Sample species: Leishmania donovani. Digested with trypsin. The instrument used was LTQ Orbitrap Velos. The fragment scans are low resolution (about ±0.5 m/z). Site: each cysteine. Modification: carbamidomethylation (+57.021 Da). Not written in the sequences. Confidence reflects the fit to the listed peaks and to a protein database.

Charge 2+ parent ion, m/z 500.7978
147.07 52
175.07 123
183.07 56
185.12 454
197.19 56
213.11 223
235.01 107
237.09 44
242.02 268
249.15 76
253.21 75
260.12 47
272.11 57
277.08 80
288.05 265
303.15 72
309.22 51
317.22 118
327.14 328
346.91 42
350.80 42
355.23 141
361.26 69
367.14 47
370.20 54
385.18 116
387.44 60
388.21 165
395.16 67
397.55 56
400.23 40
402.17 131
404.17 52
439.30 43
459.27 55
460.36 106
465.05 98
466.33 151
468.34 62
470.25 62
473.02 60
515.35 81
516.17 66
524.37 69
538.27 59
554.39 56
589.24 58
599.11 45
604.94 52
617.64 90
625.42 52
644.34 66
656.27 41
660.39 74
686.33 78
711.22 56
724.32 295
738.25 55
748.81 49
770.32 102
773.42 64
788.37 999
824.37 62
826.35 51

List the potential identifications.
VIGSELVQR
Probability correct: 99%

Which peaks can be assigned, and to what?
* 175.07 = y1+
* 185.12 = a2+
* 213.11 = b2+
* 242.02 = a3+
* 303.15 = y2+
* 385.18 = y3-NH3+
* 402.17 = y3+
* 515.35 = y4+
* 644.34 = y5+
* 770.32 = y7-H2O+
* 788.37 = y7+
* 826.35 = b8+

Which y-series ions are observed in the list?
y1, y2, y3, y4, y5 and y7.

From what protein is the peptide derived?
Proteasome regulatory ATPase subunit 1, putative (LDBPK_220440, A0A3S7WX46), residues 246 to 254.

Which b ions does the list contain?
b2 and b8.